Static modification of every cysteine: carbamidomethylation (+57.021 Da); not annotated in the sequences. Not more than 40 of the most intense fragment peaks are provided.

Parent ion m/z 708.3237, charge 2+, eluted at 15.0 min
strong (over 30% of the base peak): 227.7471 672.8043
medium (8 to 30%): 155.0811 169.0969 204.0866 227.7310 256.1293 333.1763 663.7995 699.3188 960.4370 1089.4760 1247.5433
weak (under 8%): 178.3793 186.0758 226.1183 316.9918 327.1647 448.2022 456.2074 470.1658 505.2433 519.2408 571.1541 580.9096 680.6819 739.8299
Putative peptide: APGTEGQQQAN(+0.98)GEK, 0.99
Chemical formula: C56H90N18O25 | Precursor error: +0.3 ppm | Intensity explained: 50% | Bond coverage: 8 of 13 | Neutral mass: 1414.633 Da | Order taken from the database: G6-Q9, G12-K14
Assignments: [(155.0811, "internal PG"), (169.0969, "b2+"), (226.1183, "b3+"), (256.1293, "internal PGT"), (327.1647, "b4+"), (333.1763, "y3+"), (448.2022, "y4+"), (456.2074, "b5+"), (519.2408, "y5+"), (663.7995, "y13-H2O++"), (672.8043, "y13++"), (699.3188, "precursor-H2O++"), (960.4370, "y9+"), (1089.4760, "y10+"), (1247.5433, "y12+")]

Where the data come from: Digestion enzyme: trypsin. Fragmentation was done with HCD.